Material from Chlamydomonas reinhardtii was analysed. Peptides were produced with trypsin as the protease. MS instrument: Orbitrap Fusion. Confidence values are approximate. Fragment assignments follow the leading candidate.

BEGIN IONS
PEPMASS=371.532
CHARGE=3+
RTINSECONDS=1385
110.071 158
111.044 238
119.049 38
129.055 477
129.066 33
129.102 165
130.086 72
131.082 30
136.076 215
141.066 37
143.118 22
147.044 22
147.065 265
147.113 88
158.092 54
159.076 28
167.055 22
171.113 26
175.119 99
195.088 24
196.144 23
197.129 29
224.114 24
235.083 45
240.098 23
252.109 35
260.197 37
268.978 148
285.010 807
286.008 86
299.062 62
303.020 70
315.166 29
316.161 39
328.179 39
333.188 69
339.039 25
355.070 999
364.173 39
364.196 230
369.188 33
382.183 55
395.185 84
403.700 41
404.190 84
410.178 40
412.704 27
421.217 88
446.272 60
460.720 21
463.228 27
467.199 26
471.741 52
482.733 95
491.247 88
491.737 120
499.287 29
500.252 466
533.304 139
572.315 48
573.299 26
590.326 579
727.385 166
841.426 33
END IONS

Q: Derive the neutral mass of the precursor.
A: 1111.574 Da, found by subtracting 1.00728 from the m/z and multiplying the difference by 3.

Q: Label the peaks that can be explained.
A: [(110.071, "H immonium"), (143.118, "a2"), (158.092, "y1-NH3"), (171.113, "b2"), (175.119, "y1"), (316.161, "y3-NH3"), (333.188, "y3"), (364.196, "y7++"), (410.178, "internal-GTNH"), (412.704, "y8-NH3++"), (421.217, "y8++"), (446.272, "y4"), (463.228, "y9-NH3++"), (471.741, "y9++"), (491.247, "y10-H2O++"), (491.737, "y10-NH3++"), (500.252, "y10++"), (533.304, "y5"), (572.315, "y6-H2O"), (573.299, "y6-NH3"), (590.326, "y6"), (727.385, "y7"), (841.426, "y8")]

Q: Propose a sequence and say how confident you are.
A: IGTNHGSLSAR - 99%

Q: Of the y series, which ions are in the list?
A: y1, y3, y4, y5, y6, y7, y8, y9 and y10.